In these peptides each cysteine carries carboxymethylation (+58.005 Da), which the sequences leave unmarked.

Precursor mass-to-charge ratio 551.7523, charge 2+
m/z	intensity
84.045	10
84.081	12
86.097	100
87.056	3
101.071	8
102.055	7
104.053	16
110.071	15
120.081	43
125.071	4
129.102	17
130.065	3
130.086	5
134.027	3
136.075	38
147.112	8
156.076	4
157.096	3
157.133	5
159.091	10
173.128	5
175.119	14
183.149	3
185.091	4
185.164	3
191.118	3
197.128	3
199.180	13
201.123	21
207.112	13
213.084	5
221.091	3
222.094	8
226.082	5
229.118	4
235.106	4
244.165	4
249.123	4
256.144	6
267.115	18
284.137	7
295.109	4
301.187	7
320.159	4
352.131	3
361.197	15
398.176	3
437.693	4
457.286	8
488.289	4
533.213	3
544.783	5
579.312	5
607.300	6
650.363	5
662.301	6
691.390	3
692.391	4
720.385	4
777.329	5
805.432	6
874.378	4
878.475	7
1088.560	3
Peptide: DLPDWDWR, almost certain
Modified residues: none; Theoretical neutral mass: 1101.4880 Da; Error: +1.9 ppm; Intensity explained: 31%; Backbone bonds with an ion: 5 of 7; Measured neutral mass: 1101.490 Da; Stretches of unproven order: D1-L2, W5-D6
Peaks accounted for:
84.045	10	unassigned
84.081	12	unassigned
86.097	100	imm. L/I
87.056	3	unassigned
101.071	8	unassigned
102.055	7	unassigned
104.053	16	unassigned
110.071	15	unassigned
120.081	43	unassigned
125.071	4	unassigned
129.102	17	unassigned
130.065	3	unassigned
130.086	5	unassigned
134.027	3	unassigned
136.075	38	unassigned
147.112	8	unassigned
156.076	4	unassigned
157.096	3	unassigned
157.133	5	unassigned
159.091	10	imm. W
173.128	5	unassigned
175.119	14	y1
183.149	3	unassigned
185.091	4	unassigned
185.164	3	unassigned
191.118	3	unassigned
197.128	3	unassigned
199.180	13	unassigned
201.123	21	a2
207.112	13	unassigned
213.084	5	unassigned
221.091	3	unassigned
222.094	8	unassigned
226.082	5	unassigned
229.118	4	b2
235.106	4	unassigned
244.165	4	unassigned
249.123	4	unassigned
256.144	6	unassigned
267.115	18	unassigned
284.137	7	unassigned
295.109	4	unassigned
301.187	7	unassigned
320.159	4	unassigned
352.131	3	unassigned
361.197	15	y2
398.176	3	unassigned
437.693	4	y6(2+)
457.286	8	unassigned
488.289	4	unassigned
533.213	3	unassigned
544.783	5	unassigned
579.312	5	unassigned
607.300	6	unassigned
650.363	5	unassigned
662.301	6	y4
691.390	3	unassigned
692.391	4	unassigned
720.385	4	unassigned
777.329	5	y5
805.432	6	unassigned
874.378	4	y6
878.475	7	unassigned
1088.560	3	unassigned

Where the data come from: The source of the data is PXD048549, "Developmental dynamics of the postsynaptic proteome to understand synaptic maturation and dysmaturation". Species listed for the study: Callithrix jacchus and Mus musculus. Digestion protease: trypsin. Spectra from Q Exactive HF-X, fragmentation method HCD.